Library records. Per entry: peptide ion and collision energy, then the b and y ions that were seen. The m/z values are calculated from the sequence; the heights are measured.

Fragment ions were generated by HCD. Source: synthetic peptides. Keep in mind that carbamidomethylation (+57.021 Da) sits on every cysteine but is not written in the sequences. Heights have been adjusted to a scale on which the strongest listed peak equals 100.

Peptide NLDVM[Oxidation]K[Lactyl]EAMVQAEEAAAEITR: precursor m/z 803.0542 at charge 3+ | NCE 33
BEGIN PEAKS
175.12(33) (y1)
228.13(44) (b2)
276.17(17) (y2)
343.16(15) (b3)
389.25(25) (y3)
442.23(10) (b4)
459.72(13) (b7++)
495.23(17) (b8++)
518.29(38) (y4)
560.75(7) (b9++)
589.27(11) (b5)
589.33(62) (y5)
610.29(6) (b10++)
660.37(79) (y6)
709.84(8) (b12++)
709.85(8) (y13++)
731.40(82) (y7)
789.38(12) (b6)
860.45(74) (y8)
918.42(23) (b7)
989.46(100) (b8)
989.49(100) (y9)
1060.53(99) (y10)
1120.50(34) (b9)
1188.59(37) (y11)
1219.57(12) (b10)
1287.65(10) (y12)
1347.63(5) (b11)
1418.67(4) (b12)
END PEAKS

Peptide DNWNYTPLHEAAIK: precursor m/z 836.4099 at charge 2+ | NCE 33
BEGIN PEAKS
147.11(99) (y1)
230.08(53) (b2)
693.26(17) (b5)
878.51(100) (y8)
979.56(48) (y9)
1142.62(26) (y10)
1256.66(24) (y11)
1442.74(19) (y12)
END PEAKS

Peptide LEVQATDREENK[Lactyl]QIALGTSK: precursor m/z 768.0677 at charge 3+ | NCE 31
BEGIN PEAKS
147.11(12) (y1)
234.14(12) (y2)
243.13(100) (b2)
335.19(6) (y3)
342.20(19) (b3)
392.21(20) (y4)
409.24(1) (y8++)
470.26(5) (b4)
505.30(16) (y5)
541.30(1) (b5)
566.32(1) (y10++)
576.34(24) (y6)
689.42(22) (y7)
695.36(1) (y12++)
743.36(6) (b12++)
773.42(3) (y13++)
807.39(1) (b13++)
817.48(8) (y8)
830.93(5) (y14++)
863.93(2) (b14++)
881.45(28) (y15++)
899.45(1) (b15++)
916.97(47) (y16++)
981.00(24) (y17++)
1017.59(2) (y9)
1030.53(38) (y18++)
1042.52(2) (b9)
1095.06(9) (y19++)
1131.64(1) (y10)
1171.56(2) (b10)
1260.68(1) (y11)
1285.60(4) (b11)
1613.78(2) (b13)
1660.85(1) (y14)
END PEAKS

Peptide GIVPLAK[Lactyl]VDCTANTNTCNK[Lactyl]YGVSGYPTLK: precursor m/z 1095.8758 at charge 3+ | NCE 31
BEGIN PEAKS
147.11(34) (y1)
171.11(48) (b2)
260.20(17) (y2)
270.18(21) (b3)
361.24(5) (y3)
367.23(7) (b4)
458.30(100) (y4)
480.32(4) (b5)
483.29(8) (b9++)
551.36(15) (b6)
621.36(10) (y5)
678.38(28) (y6)
751.47(20) (b7)
765.41(21) (y7)
779.88(2) (y13++)
850.54(9) (b8)
921.50(30) (y9)
994.97(4) (y17++)
1001.47(6) (b18++)
1081.02(5) (y19++)
1084.57(59) (y10)
1101.53(2) (b19++)
1161.03(3) (y20++)
1218.54(21) (y21++)
1284.68(12) (y11)
1297.68(10) (b12)
1414.67(3) (b25++)
1512.77(4) (b14)
END PEAKS